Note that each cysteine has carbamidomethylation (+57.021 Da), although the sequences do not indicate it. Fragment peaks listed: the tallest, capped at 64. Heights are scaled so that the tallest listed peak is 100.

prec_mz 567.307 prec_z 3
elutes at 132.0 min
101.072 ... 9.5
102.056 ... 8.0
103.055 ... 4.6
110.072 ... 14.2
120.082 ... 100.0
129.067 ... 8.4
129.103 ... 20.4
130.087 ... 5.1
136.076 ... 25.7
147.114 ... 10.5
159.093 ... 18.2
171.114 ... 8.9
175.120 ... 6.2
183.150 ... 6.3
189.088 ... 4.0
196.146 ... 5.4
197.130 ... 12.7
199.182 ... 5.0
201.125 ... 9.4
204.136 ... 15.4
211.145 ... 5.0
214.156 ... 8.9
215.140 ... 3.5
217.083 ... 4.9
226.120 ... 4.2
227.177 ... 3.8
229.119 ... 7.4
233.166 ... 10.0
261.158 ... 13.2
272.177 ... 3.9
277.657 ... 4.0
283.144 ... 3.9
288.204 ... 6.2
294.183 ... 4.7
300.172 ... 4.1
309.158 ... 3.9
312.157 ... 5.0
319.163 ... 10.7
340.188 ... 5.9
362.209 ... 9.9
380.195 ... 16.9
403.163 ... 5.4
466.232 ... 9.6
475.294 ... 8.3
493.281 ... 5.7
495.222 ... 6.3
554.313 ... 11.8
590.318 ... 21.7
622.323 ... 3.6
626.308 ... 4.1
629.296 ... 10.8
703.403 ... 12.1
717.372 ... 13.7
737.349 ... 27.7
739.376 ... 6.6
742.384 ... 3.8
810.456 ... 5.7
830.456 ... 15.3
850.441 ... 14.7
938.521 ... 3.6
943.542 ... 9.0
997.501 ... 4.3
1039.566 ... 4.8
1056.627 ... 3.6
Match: IEHIEDIFIDLTNK
Estimated confidence: secure, 99%
Modified residues: none
Formula: C77H122N18O25
Calculated monoisotopic mass: 1698.8829 Da
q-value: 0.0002
Observed mass: 1698.899 Da
What each peak is: immonium E at 102.056, immonium H at 110.072, immonium F at 120.082, y1-H2O at 129.103, y1-NH3 at 130.087, y1 at 147.114, int. DI-CO at 201.125, a2 at 215.140, int. DI at 229.119, y2 at 261.158, y3 at 362.209, b3 at 380.195, y4 at 475.294, b4 at 493.281, int. HIED at 495.222, y5 at 590.318, b5 at 622.323, y6 at 703.403, b6 at 737.349, b7 at 850.441, b8 at 997.501
Likely co-fragmented peptide: IPIETFQELYFDGK, charge 3, m/z 567.29; its peaks: y2 at 204.136, b2 at 211.145, y3 at 319.163, y4 at 466.232, y5 at 629.296, y6 at 742.384

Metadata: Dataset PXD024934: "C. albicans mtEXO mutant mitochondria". Derived from Candida albicans. The sample: material: isolated mitochondria; extract: FASP trypsin digest. The peptides result from digestion with trypsin. Fragmentation: HCD; instrument: LTQ Orbitrap Elite.